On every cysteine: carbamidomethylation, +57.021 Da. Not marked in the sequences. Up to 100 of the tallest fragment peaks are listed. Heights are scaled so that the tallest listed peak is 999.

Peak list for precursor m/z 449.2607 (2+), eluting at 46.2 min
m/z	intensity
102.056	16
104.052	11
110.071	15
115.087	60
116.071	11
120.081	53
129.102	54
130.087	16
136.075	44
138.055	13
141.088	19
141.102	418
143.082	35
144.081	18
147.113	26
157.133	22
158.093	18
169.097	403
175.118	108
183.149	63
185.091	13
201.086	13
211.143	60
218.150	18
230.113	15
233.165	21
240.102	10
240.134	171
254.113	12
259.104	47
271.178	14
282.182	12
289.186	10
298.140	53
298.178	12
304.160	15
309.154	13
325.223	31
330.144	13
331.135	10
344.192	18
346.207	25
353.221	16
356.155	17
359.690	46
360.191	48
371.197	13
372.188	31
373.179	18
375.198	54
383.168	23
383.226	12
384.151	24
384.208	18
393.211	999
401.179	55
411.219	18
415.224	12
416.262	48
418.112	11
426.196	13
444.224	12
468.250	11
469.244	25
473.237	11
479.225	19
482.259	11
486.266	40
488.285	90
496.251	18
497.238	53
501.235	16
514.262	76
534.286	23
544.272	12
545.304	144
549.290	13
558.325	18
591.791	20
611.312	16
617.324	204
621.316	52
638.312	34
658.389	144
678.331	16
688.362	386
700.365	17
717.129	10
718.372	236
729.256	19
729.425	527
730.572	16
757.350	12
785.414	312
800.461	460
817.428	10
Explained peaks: 102.056 E immonium | 141.102 a2 | 158.093 y1-NH3 | 169.097 b2 | 175.118 y1 | 240.134 b3 | 271.178 y2-NH3 | 325.223 a4 | 353.221 b4 | 416.262 y3 | 482.259 b5 | 545.304 y4 | 658.389 y5 | 729.425 y6 | 800.461 y7
Rank 1: PAAIEQLR
Est. probability: 0.99
Modified residues: none
Chemical formula: C39H68N12O12
Calculated monoisotopic mass: 896.5080 Da
Error: -1.2 ppm
Explained intensity: 38%
Bond coverage: 6 of 7
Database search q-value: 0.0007
Neutral mass: 896.507 Da
Order taken from the database: Q6-L7

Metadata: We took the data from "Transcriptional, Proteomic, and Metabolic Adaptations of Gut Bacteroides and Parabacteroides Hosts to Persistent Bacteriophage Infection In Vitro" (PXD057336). Digested with trypsin. Spectra were recorded on Orbitrap Exploris 480 using HCD fragmentation.